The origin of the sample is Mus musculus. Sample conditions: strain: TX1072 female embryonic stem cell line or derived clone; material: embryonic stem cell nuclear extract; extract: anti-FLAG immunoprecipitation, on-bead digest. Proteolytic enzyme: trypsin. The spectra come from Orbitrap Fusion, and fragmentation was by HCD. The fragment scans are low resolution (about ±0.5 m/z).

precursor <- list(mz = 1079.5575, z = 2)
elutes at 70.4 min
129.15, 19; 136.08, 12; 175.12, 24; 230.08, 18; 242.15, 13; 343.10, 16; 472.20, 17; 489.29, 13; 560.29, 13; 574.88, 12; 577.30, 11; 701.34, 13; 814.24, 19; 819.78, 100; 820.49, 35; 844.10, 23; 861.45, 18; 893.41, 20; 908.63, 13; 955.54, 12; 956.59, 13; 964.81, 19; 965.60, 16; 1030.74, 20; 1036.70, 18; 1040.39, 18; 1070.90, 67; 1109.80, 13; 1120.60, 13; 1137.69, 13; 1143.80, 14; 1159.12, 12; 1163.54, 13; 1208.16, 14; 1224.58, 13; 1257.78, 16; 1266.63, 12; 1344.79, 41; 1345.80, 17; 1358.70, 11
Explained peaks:
175.12: y1
489.29: y4
560.29: y5
1030.74: y9
1143.80: y10
1257.78: y11
1344.79: y12
844.10: y15^2
908.63: y16^2
230.08: b2
343.10: b3
472.20: b4
701.34: b6
814.24: b7
1224.58: b11-H2O
1070.90: precursor-H2O^2
1345.80: y12 isotope
Proposed peptides:
#1 NDLETQISNLNDKLASLNR (99%)
PTMs: none; Elemental formula: C89H152N28O34; Error: -1.0 ppm; Intensity explained: 45%; Bonds covered: 11 of 18; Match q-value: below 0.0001; Observed mass: 2157.100 Da; Order taken from the database: N1-D2, T5-Q6, N11-L14, S16-N18